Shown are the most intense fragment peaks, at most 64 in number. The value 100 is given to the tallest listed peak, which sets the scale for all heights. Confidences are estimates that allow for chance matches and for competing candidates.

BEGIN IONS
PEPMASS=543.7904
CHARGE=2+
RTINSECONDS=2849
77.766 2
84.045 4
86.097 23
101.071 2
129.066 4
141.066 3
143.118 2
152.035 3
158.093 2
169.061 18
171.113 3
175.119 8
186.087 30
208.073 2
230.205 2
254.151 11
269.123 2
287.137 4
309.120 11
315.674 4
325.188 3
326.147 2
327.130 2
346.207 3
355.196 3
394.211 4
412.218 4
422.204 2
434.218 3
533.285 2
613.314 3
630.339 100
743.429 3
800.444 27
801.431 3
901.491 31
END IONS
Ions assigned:
630.339: y5
901.491: y8
186.087: b2
800.444: y7
86.097: Imm-L/I
169.061: b2-NH3
175.119: y1
84.045: Imm-Q-NH3
287.137: b3
315.674: y5^2+
743.429: y6
325.188: int PVQ
171.113: int GL
613.314: y5-NH3
434.218: y3
269.123: b3-H2O
533.285: y4
143.118: int GL-CO
326.147: b4-H2O
158.093: a2
101.071: Imm-Q
327.130: b4-NH3
Assignment: GQTGLPVQMR
How sure: 99%
PTMs: none | Formula: C45H79N15O14S | Calculated monoisotopic mass: 1085.5652 Da | Neutral mass: 1085.566 Da

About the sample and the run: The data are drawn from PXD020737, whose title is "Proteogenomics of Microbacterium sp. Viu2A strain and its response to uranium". Organism of origin: Microbacterium sp. Sample conditions: strain: Viu2A. Proteins were proteolysed with trypsin. Recorded on Q Exactive HF.